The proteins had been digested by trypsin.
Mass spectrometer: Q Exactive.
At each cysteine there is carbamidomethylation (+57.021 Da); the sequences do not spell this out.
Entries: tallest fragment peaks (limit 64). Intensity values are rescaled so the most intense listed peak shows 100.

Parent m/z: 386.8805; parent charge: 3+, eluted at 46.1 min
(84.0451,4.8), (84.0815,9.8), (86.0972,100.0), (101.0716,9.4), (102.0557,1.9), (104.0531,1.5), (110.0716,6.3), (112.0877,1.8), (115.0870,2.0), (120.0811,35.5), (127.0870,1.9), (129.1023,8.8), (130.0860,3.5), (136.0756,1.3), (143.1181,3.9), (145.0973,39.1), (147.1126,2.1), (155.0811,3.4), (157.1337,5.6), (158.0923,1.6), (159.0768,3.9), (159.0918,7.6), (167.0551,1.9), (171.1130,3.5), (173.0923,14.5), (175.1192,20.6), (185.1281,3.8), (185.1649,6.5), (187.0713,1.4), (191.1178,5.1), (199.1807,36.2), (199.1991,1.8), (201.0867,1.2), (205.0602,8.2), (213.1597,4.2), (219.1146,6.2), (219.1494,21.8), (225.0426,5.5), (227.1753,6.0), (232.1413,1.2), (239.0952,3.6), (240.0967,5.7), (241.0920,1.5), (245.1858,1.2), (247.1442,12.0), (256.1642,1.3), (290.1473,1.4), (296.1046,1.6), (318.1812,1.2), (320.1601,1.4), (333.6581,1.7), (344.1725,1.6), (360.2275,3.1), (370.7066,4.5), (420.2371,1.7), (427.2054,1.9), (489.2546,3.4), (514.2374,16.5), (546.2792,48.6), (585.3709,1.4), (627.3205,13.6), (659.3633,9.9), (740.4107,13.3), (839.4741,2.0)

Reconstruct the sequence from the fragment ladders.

In neutral form, the 3+ precursor at m/z 386.8805 has a mass of 1157.620 Da.

Starting from water plus a proton (19.018), the y series reads from the C-terminus:
y1 175.1192: +156.1014 = R
y2 290.1473: +115.0281 = D
y3 427.2054: +137.0581 = H
y4 514.2374: +87.0320 = S
y5 627.3205: +113.0831 = L/I
y6 740.4107: +113.0902 = L/I
y7 839.4741: +99.0634 = V
Mass difference, last y ion to MH+: 319.15 = a gap, perhaps R + Y

b-ion series, N-terminus onward, starting at 1.007 (a proton):
b2 173.0923: +172.0850 = a gap, perhaps A + T
b3 320.1601: +147.0678 = F

The steps fix {172.0850}FVLLSHDR, where a mass stands for residues that they leave open. Any L could be I.

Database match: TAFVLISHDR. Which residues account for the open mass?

172.0850 = TA (calculated 172.085)
The whole peptide comes to 1157.619 Da, against 1157.620 measured.

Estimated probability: 0.99
Peak labels:
m/z 86.0972: imm(L/I)
m/z 110.0716: imm(H)
m/z 112.0877: imm(R-NH3)
m/z 120.0811: imm(F)
m/z 145.0973: a2
m/z 155.0811: b2-H2O
m/z 158.0923: y1-NH3
m/z 173.0923: b2
m/z 175.1192: y1
m/z 185.1649: internal VL-CO
m/z 191.1178: internal AF-CO
m/z 199.1807: internal LI-CO
m/z 213.1597: internal VL
m/z 219.1146: internal AF
m/z 219.1494: internal FV-CO
m/z 227.1753: internal LI
m/z 247.1442: internal FV
m/z 290.1473: y2
m/z 318.1812: internal AFV
m/z 320.1601: b3
m/z 360.2275: internal FVL
m/z 370.7066: y6 2+
m/z 420.2371: y7 2+
m/z 427.2054: y3
m/z 514.2374: y4
m/z 627.3205: y5
m/z 740.4107: y6
m/z 839.4741: y7